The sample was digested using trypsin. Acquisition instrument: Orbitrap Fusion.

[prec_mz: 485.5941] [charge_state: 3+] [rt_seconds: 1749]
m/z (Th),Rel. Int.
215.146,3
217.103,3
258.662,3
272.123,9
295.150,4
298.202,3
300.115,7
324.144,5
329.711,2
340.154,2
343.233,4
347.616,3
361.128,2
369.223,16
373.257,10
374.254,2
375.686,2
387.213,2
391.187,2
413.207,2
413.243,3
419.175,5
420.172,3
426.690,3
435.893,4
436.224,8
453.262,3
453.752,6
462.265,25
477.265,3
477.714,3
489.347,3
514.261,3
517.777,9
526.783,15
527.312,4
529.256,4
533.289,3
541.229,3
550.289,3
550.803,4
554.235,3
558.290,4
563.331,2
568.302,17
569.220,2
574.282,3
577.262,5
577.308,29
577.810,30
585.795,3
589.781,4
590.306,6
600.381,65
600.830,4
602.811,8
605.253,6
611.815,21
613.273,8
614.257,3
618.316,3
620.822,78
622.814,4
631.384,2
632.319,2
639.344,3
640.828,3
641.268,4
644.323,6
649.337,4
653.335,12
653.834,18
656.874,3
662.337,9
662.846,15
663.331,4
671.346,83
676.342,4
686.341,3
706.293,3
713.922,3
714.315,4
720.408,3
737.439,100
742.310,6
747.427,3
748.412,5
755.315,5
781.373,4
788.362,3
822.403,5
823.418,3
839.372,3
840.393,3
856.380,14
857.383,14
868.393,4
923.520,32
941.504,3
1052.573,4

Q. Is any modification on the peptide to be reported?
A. No, nothing to report.

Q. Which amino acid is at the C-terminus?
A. That is arginine (R).

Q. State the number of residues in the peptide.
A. 12 residues.

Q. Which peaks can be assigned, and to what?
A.
737.439: y6
671.346: y11^2
620.822: y10^2
600.381: y5
923.520: y7
577.810: y9^2+i
577.308: y9^2
462.265: y7^2
611.815: y10-H2O^2
568.302: y9-H2O^2
369.223: y6^2
526.783: y8^2
373.257: y3
517.777: y8-H2O^2
662.337: y11-H2O^2
453.752: y7-NH3^2
419.175: int TSTE
324.144: int WH
1052.573: y8
720.408: y6-NH3
554.235: int TEWH
640.828: b11^2
632.319: b11-NH3^2

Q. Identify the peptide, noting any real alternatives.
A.
1) ITSTEWHNLVVR (almost certain, 99%)

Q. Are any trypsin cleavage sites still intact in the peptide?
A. Count: 0.

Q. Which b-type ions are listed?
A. b11.

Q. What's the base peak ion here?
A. The annotation at m/z 737.439 is y6, which stands for the last 6 residues (HNLVVR), charge 1+.

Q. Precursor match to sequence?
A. Referenced to the computed m/z of 485.5965, the error is -5.0 ppm.